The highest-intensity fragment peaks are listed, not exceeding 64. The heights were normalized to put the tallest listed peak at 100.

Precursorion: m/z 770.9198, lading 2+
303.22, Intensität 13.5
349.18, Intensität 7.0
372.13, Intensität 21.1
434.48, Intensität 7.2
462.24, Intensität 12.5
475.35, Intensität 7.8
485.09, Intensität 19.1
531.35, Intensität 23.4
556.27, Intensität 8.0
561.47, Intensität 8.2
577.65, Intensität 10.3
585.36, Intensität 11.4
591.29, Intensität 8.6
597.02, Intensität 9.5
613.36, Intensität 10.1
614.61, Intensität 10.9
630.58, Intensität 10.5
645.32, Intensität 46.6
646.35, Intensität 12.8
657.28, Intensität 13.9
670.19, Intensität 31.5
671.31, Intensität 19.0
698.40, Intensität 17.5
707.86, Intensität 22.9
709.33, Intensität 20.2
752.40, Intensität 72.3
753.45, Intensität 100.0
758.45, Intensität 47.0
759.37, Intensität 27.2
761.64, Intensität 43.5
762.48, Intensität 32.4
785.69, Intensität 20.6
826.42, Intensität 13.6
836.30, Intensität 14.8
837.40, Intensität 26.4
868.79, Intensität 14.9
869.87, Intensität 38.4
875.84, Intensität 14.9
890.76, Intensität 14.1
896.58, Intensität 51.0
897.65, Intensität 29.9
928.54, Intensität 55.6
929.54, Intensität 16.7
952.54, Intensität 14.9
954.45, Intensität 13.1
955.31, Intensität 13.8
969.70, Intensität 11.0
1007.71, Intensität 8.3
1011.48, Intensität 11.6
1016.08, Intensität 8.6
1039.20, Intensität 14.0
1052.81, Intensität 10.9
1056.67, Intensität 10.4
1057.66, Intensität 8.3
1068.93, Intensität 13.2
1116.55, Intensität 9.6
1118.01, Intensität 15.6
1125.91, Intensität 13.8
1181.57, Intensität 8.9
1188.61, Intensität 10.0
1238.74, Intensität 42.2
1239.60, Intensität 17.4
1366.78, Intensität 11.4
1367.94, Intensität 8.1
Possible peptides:
1. (fo)-TLELQGLINDLQR (confidence 90%)
Theoretical neutral mass: 1539.8257 Da
Explained intensity: 39%
Backbone bonds with an ion: 8 of 12
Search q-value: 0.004
Marked peaks:
303.22, Intensität 13.5 = y2
349.18, Intensität 7.0 = unknown
372.13, Intensität 21.1 = b3
434.48, Intensität 7.2 = unknown
462.24, Intensität 12.5 = unknown
475.35, Intensität 7.8 = unknown
485.09, Intensität 19.1 = unknown
531.35, Intensität 23.4 = y4
556.27, Intensität 8.0 = unknown
561.47, Intensität 8.2 = unknown
577.65, Intensität 10.3 = unknown
585.36, Intensität 11.4 = a5 or y10++
591.29, Intensität 8.6 = unknown
597.02, Intensität 9.5 = unknown
613.36, Intensität 10.1 = b5
614.61, Intensität 10.9 = unknown
630.58, Intensität 10.5 = unknown
645.32, Intensität 46.6 = y5
646.35, Intensität 12.8 = y5 isotope
657.28, Intensität 13.9 = unknown
670.19, Intensität 31.5 = unknown
671.31, Intensität 19.0 = unknown
698.40, Intensität 17.5 = unknown
707.86, Intensität 22.9 = unknown
709.33, Intensität 20.2 = unknown
752.40, Intensität 72.3 = unknown
753.45, Intensität 100.0 = unknown
758.45, Intensität 47.0 = y6
759.37, Intensität 27.2 = y6 isotope
761.64, Intensität 43.5 = precursor-H2O++
762.48, Intensität 32.4 = unknown
785.69, Intensität 20.6 = unknown
826.42, Intensität 13.6 = unknown
836.30, Intensität 14.8 = unknown
837.40, Intensität 26.4 = unknown
868.79, Intensität 14.9 = unknown
869.87, Intensität 38.4 = unknown
875.84, Intensität 14.9 = unknown
890.76, Intensität 14.1 = unknown
896.58, Intensität 51.0 = b8
897.65, Intensität 29.9 = b8 isotope
928.54, Intensität 55.6 = y8
929.54, Intensität 16.7 = y8 isotope
952.54, Intensität 14.9 = unknown
954.45, Intensität 13.1 = unknown
955.31, Intensität 13.8 = unknown
969.70, Intensität 11.0 = unknown
1007.71, Intensität 8.3 = unknown
1011.48, Intensität 11.6 = unknown
1016.08, Intensität 8.6 = unknown
1039.20, Intensität 14.0 = unknown
1052.81, Intensität 10.9 = unknown
1056.67, Intensität 10.4 = y9
1057.66, Intensität 8.3 = y9 isotope
1068.93, Intensität 13.2 = unknown
1116.55, Intensität 9.6 = unknown
1118.01, Intensität 15.6 = unknown
1125.91, Intensität 13.8 = unknown
1181.57, Intensität 8.9 = unknown
1188.61, Intensität 10.0 = unknown
1238.74, Intensität 42.2 = b11
1239.60, Intensität 17.4 = b11 isotope
1366.78, Intensität 11.4 = b12
1367.94, Intensität 8.1 = b12 isotope

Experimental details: Proteins were subjected to digestion with trypsin. For these measurements the instrument was LTQ Orbitrap Velos. Fragment m/z values are accurate only to about 0.5.